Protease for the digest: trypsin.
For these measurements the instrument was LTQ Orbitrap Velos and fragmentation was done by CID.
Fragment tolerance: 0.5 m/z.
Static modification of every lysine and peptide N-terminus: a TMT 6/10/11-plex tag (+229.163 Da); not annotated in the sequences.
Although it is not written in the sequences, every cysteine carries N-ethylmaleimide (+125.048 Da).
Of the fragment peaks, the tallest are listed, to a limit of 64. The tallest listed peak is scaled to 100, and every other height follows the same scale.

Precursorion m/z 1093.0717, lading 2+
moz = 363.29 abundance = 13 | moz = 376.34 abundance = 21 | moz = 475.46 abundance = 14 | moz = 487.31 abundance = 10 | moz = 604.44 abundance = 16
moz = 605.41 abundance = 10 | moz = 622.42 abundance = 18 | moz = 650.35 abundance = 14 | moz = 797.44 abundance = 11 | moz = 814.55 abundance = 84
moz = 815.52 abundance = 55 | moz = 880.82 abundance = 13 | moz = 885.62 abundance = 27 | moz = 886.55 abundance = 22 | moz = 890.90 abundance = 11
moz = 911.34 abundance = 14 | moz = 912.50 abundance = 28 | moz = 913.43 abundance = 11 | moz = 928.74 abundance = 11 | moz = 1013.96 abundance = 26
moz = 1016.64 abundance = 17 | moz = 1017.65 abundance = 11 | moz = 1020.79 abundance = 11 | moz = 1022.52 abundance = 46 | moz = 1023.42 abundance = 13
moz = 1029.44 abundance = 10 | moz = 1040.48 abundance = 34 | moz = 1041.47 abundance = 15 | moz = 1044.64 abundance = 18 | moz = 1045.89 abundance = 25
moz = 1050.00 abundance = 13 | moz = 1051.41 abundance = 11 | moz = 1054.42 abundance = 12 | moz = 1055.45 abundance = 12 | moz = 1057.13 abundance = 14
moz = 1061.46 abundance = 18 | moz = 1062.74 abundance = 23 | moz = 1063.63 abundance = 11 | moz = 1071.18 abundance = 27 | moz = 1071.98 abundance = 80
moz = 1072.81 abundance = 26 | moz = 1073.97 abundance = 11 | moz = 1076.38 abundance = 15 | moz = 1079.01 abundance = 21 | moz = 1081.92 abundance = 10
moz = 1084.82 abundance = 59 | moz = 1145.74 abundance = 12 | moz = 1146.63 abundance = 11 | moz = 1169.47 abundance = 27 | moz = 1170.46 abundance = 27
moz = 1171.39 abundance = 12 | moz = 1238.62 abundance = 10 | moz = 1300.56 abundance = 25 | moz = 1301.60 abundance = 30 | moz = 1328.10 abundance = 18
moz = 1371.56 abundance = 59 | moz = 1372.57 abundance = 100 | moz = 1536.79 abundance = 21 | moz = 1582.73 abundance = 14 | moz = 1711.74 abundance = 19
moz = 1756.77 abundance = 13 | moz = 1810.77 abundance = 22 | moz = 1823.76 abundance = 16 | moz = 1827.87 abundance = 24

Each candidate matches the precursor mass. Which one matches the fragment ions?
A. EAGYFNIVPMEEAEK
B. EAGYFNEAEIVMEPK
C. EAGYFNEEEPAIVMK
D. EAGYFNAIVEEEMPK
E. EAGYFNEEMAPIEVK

Option E. b and y ions that find a matching peak: 6 for A, 7 for B, 9 for C, 6 for D and 15 for E.

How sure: 99%
Identified fragments: y(1) = 376.34 | y(2) = 475.46 | y(3) = 604.44 | y(5) = 814.55 | y(6) = 885.62 | y(7) = 1016.64 | y(8) = 1145.74 | b(3) = 487.31 | b(4) = 650.35 | b(5) = 797.44 | b(6) = 911.34 | b(7) = 1040.48 | b(8) = 1169.47 | b(9) = 1300.56 | b(10) = 1371.56 | b(7)-H2O = 1022.52 | a(4) = 622.42 | y(5) M+1 = 815.52 | y(7) M+1 = 1017.65 | b(7) M+1 = 1041.47